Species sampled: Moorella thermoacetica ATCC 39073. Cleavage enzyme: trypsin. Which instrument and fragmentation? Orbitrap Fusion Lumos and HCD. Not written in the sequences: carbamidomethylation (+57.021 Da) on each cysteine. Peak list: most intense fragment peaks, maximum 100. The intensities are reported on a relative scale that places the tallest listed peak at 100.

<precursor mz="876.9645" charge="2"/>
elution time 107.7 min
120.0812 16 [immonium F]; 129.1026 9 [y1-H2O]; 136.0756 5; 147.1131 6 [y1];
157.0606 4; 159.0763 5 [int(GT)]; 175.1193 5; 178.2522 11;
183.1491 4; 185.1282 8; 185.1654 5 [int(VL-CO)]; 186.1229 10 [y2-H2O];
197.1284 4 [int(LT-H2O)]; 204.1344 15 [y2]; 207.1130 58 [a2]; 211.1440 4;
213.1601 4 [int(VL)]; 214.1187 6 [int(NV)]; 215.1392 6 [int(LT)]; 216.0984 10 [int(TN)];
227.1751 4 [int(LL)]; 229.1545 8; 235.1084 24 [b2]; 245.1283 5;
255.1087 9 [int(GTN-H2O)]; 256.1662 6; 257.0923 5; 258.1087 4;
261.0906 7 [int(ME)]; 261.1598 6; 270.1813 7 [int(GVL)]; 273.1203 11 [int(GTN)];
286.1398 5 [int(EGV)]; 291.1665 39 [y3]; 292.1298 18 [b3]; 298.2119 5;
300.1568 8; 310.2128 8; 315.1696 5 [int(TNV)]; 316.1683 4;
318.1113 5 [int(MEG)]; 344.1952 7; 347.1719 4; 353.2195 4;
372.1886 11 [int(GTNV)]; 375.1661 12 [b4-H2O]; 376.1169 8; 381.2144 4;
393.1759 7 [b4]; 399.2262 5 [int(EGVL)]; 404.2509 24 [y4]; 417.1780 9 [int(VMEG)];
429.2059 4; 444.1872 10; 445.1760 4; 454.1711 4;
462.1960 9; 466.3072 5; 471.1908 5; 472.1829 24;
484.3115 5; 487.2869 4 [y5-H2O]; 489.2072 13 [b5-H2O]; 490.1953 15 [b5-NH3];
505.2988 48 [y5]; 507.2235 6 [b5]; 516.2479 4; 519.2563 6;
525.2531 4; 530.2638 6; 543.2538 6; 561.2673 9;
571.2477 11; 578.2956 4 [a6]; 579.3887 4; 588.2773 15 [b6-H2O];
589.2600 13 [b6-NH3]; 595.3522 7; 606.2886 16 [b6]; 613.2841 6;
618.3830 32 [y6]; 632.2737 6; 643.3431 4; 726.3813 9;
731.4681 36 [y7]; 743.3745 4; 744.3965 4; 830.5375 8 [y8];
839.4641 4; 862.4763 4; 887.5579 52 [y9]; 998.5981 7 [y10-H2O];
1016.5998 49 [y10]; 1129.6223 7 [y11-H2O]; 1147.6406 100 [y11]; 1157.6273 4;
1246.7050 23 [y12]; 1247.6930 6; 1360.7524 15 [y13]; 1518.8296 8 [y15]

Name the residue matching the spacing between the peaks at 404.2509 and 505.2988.
Here the gap is 101.0479, a match for threonine (T) with its residue mass of 101.0477.

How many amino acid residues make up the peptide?
A total of 17 residues.

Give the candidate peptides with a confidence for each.
SFGTNVMEGVLLTLSGK
Posterior probability: 99%

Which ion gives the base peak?
m/z 1147.6406 is labelled y11, which refers to the last 11 residues (MEGVLLTLSGK), charge 1+.

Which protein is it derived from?
Quinate 5-dehydrogenase (Moth_0149, Q2RM52), residues 257 to 273 (not unique: other genes encoding it, 3).

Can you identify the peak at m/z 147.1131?
m/z 147.1131 represents y1, namely the last residue (K), charge 1+.